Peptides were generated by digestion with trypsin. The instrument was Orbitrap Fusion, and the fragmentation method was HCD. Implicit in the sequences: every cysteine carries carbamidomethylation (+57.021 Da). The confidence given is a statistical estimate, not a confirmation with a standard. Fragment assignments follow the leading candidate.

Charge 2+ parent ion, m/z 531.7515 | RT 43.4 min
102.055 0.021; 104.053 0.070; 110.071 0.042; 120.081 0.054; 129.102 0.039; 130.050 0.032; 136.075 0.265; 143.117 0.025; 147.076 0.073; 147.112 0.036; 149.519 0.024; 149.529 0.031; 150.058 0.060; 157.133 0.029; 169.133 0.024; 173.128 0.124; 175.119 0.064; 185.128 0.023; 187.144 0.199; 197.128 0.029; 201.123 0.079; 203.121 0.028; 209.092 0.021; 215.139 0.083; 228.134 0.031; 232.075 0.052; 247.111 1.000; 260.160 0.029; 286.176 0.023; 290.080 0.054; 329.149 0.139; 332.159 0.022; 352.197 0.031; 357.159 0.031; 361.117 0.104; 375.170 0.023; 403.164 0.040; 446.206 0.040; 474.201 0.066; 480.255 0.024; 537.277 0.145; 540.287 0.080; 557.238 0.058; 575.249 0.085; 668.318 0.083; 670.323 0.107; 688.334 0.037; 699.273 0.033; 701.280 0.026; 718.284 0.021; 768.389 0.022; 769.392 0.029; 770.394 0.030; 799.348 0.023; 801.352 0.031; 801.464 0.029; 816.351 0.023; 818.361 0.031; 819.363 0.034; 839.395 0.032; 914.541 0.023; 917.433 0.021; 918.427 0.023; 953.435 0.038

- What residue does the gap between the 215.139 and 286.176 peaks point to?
  That is a gap of 71.037, so it matches alanine (A) (residue mass 71.037).

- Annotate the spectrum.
  150.058: y(1) +M, 247.111: y(2) +P, 375.170: y(3) +Q, 215.139: b(2) +TI, 286.176: b(3) +A, 446.206: b(4) +C, 575.249: b(5) +E, 688.334: b(6) +I, 357.159: y(3)-H2O, 197.128: b(2)-H2O, 557.238: b(5)-H2O, 670.323: b(6)-H2O, 187.144: a(2), 157.133: internal IA-CO, 185.128: internal IA, 232.075: internal AC, 290.080: internal CE, 361.117: internal ACE, 403.164: internal CEI, 474.201: internal IACE, 102.055: immonium E, 104.053: immonium M

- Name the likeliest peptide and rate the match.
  {"TIACEIQPM": 0.99}

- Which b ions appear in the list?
  b2, b3, b4, b5 and b6.

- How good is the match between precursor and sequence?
  The deviation from the calculated m/z of 531.7516 is -0.1 ppm.

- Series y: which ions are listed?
  y1, y2 and y3.